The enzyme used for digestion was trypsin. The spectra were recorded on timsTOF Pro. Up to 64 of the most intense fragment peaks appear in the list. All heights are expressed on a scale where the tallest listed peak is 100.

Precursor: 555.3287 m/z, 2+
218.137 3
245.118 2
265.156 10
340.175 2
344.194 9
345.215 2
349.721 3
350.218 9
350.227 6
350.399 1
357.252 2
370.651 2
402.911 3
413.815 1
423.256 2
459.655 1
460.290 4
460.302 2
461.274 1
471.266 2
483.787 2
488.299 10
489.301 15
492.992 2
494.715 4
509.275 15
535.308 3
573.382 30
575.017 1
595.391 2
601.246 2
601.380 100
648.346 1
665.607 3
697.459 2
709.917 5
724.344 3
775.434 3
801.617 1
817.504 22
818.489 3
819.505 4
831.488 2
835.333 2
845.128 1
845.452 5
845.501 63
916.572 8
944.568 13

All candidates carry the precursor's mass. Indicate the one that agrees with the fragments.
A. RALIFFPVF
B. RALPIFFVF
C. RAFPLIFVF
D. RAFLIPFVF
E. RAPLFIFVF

Chosen: D (RAFLIPFVF).

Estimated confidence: confident
Peaks accounted for:
265.16 y(2)
509.28 y(4)
488.30 b(4)
601.38 b(5)
349.72 b(6)^2
845.50 b(7)
423.26 b(7)^2
944.57 b(8)
471.27 b(4)-NH3
460.30 a(4)
573.38 a(5)
817.50 a(7)
916.57 a(8)
344.19 internal PFV